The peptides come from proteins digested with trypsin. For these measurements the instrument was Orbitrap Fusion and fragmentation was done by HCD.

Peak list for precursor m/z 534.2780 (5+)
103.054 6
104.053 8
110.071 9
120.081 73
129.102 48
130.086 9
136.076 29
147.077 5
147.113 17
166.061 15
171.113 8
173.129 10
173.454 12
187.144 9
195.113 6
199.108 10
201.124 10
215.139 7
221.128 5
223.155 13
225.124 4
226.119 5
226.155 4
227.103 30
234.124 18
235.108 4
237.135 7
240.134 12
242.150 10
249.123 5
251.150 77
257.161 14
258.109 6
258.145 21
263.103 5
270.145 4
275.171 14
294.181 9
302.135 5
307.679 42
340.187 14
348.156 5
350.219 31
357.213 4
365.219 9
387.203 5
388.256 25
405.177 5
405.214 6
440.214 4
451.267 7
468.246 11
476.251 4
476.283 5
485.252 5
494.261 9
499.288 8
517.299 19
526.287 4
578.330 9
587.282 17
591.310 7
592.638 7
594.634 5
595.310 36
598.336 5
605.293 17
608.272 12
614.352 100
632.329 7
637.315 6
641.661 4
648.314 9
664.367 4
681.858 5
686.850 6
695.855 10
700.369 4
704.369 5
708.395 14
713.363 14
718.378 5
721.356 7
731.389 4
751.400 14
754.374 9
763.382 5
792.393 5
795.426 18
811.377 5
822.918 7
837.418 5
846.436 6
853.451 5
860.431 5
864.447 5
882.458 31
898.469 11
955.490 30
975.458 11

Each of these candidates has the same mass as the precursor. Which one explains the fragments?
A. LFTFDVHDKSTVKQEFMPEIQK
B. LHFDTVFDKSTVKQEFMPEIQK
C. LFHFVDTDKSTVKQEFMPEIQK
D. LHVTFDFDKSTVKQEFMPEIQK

Best fit: D

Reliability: 0.99
Marked peaks:
m/z 614.352: y5
m/z 251.150: b2
m/z 120.081: F immonium
m/z 129.102: y1-H2O
m/z 307.679: y5^2+
m/z 350.219: b3
m/z 227.103: PE internal
m/z 388.256: y3
m/z 258.145: y2-NH3
m/z 517.299: y4
m/z 587.282: b10-NH3^2+
m/z 147.113: y1
m/z 275.171: y2
m/z 257.161: y2-H2O
m/z 340.187: PEI internal
m/z 713.363: b6
m/z 223.155: a2
m/z 468.246: PEIQ internal
m/z 975.458: b8
m/z 201.124: VT internal
m/z 199.108: PE-CO internal
m/z 242.150: IQ internal
m/z 173.129: VT-CO internal
m/z 695.855: b12^2+
m/z 110.071: H immonium
m/z 130.086: y1-NH3
m/z 499.288: y4-H2O
m/z 104.053: M immonium
m/z 451.267: b4
m/z 592.638: b15^3+
m/z 237.135: HV internal
m/z 258.109: QE internal
m/z 637.315: b11-H2O^2+
m/z 686.850: b12-H2O^2+
m/z 249.123: TF internal
m/z 263.103: FD internal
m/z 405.177: QEF internal
m/z 485.252: HVTF internal
m/z 598.336: b5
m/z 860.431: b7
m/z 221.128: TF-CO internal
m/z 641.661: b16^3+
m/z 235.108: FD-CO internal
Probable second peptide in the scan: EKAEFISSLTEAFK (3+), giving y2 294.181, y3 365.219, y4 494.261, y5 595.310, b5 605.293, y6 708.395, b6 718.378, y7 795.426, y8 882.458